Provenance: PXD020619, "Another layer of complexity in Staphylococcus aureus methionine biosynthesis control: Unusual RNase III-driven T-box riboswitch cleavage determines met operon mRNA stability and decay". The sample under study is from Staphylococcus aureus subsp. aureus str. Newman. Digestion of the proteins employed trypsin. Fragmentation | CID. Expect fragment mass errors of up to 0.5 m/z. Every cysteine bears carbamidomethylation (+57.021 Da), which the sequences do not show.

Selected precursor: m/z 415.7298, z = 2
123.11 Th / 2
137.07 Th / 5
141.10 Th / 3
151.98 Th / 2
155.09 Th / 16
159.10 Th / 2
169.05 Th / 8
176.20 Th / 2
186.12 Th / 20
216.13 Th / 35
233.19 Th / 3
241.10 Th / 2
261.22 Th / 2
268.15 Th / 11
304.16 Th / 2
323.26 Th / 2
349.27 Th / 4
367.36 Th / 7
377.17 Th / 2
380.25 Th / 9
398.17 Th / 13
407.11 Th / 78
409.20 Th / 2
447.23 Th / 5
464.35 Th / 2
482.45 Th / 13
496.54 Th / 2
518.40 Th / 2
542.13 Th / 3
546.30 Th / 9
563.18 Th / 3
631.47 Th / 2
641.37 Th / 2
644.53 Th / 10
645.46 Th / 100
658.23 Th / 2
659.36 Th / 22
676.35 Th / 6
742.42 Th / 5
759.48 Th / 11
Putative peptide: ANYDVLK[Label:13C(6)15N(2)]
Certainty: 99%
Theoretical neutral mass: 829.4425 Da
Bonds covered: 6 of 6
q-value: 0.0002
Protein match: Large ribosomal subunit protein uL4 (rplD, A6QJ91)
Location: 2-8
Protein's organism: Staphylococcus aureus
Neutral mass: 829.445 Da
Stretches of unproven order: none
Explained peaks:
- 155.09: y1
- 268.15: y2
- 367.36: y3
- 482.45: y4
- 645.46: y5
- 759.48: y6
- 380.25: y6 2+
- 186.12: b2
- 563.18: b5
- 676.35: b6
- 137.07: y1-H2O
- 742.42: y6-NH3
- 169.05: b2-NH3
- 447.23: b4-NH3
- 546.30: b5-NH3
- 658.23: b6-H2O
- 659.36: b6-NH3
- 407.11: precursor-H2O 2+